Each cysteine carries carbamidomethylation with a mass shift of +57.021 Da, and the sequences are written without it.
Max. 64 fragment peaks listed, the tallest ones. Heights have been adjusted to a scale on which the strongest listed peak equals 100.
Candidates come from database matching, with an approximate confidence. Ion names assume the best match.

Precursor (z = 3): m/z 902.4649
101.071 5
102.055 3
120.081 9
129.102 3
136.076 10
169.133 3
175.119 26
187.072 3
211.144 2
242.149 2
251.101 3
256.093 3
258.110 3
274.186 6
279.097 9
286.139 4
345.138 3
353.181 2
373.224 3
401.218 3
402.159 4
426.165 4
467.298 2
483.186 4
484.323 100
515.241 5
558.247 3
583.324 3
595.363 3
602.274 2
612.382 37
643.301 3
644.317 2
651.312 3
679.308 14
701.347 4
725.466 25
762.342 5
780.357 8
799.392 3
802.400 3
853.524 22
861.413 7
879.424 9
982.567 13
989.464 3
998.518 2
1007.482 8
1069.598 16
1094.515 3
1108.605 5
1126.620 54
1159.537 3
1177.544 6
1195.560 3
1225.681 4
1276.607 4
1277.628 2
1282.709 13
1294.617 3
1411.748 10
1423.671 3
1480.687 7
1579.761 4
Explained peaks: y1 at 175.119 | y2 at 274.186 | y4 at 484.323 | y5 at 612.382 | y6 at 725.466 | y7 at 853.524 | y8 at 982.567 | y9 at 1069.598 | y10 at 1126.620 | y11 at 1225.681 | y12 at 1282.709 | y13 at 1411.748 | b2 at 279.097 | b3 at 426.165 | b4 at 483.186 | b6 at 679.308 | b7 at 780.357 | b8 at 879.424 | b9 at 1007.482 | b10 at 1094.515 | b11 at 1195.560 | b13 at 1423.671 | b14 at 1480.687 | b15 at 1579.761 | y4-NH3 at 467.298 | y10-H2O at 1108.605 | b7-H2O at 762.342 | b8-H2O at 861.413 | b9-H2O at 989.464 | b11-H2O at 1177.544 | b12-H2O at 1276.607 | a2 at 251.101 | a6 at 651.312 | int. EG at 187.072 | int. PL at 211.144 | int. QL at 242.149 | int. EQ at 258.110 | int. VEG at 286.139 | int. SEQ at 345.138 | int. FGPV at 401.218 | int. GSEQ at 402.159 | imm(Q) at 101.071 | imm(E) at 102.055 | imm(F) at 120.081 | imm(Y) at 136.076
Candidate sequences:
  YDFGPVTVQSTVEGVGSEQLQPLVR (confidence 99%)
Monoisotopic mass: 2704.3708 Da; Precursor error: +0.8 ppm; Share of listed intensity explained: 90%; Measured neutral mass: 2704.373 Da; Order not shown by the fragments: Y1-D2, P5-V6, P22-L23

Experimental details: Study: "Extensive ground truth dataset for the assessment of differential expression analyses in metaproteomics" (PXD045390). Proteolysis was carried out with trypsin. Tandem mass spectra were obtained on Orbitrap Exploris 480 by means of HCD fragmentation.